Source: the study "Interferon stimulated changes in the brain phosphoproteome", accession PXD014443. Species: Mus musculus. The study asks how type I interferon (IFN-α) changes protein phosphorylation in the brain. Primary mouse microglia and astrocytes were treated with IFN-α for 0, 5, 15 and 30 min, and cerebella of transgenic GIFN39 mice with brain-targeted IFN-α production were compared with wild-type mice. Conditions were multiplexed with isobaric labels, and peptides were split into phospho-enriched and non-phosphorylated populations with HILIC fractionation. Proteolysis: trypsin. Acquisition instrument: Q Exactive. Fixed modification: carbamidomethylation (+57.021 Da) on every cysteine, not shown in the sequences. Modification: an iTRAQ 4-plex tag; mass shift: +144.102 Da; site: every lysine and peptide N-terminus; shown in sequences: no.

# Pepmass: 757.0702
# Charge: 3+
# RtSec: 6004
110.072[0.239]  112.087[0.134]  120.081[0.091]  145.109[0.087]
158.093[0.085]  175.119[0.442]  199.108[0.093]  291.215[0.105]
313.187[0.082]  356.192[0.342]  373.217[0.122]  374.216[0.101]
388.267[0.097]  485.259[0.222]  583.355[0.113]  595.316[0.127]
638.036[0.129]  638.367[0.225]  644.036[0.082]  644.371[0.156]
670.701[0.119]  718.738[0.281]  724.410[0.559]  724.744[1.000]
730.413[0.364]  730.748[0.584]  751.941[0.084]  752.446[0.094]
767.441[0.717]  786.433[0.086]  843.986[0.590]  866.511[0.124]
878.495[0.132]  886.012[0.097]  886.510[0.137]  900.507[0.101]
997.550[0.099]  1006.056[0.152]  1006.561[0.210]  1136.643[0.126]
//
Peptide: DRS[+79.9663]PSPLRGNVVPSPLPTR (favoured) or DRSPS[+79.9663]PLRGNVVPSPLPTR (outside chance)
Source protein: Calcium-regulated heat stable protein 1 (Carhsp1, Q9CR86)
Protein's organism: Mus musculus
Fragment ions (top candidate):
* 724.744 = parent-98^3+ isotope
* 767.441 = y7
* 843.986 = y16^2+
* 724.410 = parent-98^3+
* 175.119 = y1
* 356.192 = y3-17
* 638.367 = y12-17^2+
* 485.259 = b3-98
* 112.087 = imm. R-17
* 878.495 = y17-98^2+
* 1136.643 = y11
* 866.511 = y8
* 373.217 = y3
* 583.355 = y5
* 752.446 = y14^2+ isotope
* 199.108 = int(PT)
* 145.109 = cleaved tag
* 158.093 = y1-17
* 751.941 = y14^2+
* 313.187 = int(NVV)